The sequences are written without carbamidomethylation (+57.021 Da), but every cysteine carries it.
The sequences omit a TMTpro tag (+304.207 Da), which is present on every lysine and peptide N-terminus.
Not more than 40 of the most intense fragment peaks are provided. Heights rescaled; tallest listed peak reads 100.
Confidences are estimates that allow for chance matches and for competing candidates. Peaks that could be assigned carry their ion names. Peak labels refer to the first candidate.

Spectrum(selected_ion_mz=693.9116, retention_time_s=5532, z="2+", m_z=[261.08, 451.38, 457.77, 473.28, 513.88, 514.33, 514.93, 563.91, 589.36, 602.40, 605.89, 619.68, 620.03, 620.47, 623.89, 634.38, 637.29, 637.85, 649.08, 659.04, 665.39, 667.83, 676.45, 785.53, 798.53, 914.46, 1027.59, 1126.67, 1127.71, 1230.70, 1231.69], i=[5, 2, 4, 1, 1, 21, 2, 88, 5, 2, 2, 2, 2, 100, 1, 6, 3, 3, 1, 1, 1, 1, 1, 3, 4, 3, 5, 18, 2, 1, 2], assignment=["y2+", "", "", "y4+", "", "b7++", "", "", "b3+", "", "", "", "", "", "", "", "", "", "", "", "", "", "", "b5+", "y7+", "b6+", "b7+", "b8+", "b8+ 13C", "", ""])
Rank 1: GNIPVELVIE
Assignment confidence: highly likely
Mods: only the fixed ones
Formula: C57[13C]7H108N12[15N]2O19
Monoisotopic mass: 1385.8091 Da
Precursor mass error: -0.3 ppm
Protein: Organic hydroperoxide resistance protein (KY5_6067c, A0A291QI15)
Location: 128-137
Measured neutral mass: 1385.809 Da

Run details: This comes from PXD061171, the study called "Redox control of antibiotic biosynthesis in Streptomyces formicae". In terms of species, the sample is from Streptomyces formicae. Recorded for this sample: material: whole-cell biomass; medium: SFM agar; time: 5 days growth. Peptides were produced with trypsin as the protease. MS/MS on Orbitrap Eclipse, fragmentation by CID. The fragment scans are low resolution (about ±0.5 m/z).